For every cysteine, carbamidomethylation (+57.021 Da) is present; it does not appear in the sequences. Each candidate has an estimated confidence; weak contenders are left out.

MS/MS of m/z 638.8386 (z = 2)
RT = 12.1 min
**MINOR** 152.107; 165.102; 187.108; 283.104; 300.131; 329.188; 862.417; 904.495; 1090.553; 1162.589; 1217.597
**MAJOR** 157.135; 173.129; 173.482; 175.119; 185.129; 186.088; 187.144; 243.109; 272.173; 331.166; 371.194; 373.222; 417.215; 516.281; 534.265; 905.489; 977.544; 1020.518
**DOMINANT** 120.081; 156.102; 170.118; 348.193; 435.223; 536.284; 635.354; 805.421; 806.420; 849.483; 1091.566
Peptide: ANNQK[hydroxyisobutyryl]VYTPR [0.90]
Modified residues: hydroxyisobutyrylation on K5 | Formula: C55H89N17O18 | Theoretical neutral mass: 1275.6571 Da | Share of listed intensity explained: 26% | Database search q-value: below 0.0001 | Observed mass: 1275.663 Da
Peaks accounted for:
mz,ion
635.354,y5
536.284,y4
849.483,y6
272.173,y2
373.222,y3
977.544,y7
186.088,b2
175.119,y1
283.104,b3-NH3
300.131,b3

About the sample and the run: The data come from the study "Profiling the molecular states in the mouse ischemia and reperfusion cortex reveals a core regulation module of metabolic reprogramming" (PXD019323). The biological material was derived from Mus musculus. Digestion protease: trypsin. Acquisition details: instrument Q Exactive Plus, fragmentation HCD.